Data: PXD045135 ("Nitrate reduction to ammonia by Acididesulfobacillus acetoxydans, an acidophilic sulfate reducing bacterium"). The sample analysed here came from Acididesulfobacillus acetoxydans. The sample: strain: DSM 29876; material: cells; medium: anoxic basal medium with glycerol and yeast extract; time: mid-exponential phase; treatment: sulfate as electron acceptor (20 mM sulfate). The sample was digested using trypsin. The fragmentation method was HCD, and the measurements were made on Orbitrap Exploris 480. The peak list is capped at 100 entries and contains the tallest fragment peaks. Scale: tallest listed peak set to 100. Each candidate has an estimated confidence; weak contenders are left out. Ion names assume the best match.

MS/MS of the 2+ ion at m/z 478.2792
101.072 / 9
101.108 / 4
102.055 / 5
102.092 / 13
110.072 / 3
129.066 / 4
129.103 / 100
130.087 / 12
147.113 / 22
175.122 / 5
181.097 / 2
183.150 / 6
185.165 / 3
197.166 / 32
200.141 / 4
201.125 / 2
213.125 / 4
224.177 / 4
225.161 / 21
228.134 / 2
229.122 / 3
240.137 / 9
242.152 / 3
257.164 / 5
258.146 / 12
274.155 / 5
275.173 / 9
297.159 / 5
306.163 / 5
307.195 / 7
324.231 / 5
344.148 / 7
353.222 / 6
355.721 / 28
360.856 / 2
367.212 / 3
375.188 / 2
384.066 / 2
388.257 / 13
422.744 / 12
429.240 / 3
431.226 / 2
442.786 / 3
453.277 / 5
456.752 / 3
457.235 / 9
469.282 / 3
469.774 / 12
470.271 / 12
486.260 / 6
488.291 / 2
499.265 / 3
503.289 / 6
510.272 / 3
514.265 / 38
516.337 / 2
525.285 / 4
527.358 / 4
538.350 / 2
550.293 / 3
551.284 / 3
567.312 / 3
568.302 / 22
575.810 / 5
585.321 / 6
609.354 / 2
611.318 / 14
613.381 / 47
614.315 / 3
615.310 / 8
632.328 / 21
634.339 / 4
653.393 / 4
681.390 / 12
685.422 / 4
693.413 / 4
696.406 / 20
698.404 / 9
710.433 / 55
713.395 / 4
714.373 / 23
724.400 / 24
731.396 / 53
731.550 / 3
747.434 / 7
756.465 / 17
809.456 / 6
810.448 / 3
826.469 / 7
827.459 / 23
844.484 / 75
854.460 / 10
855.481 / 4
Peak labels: none
Top candidate: no reliable match
Measured neutral mass: 954.544 Da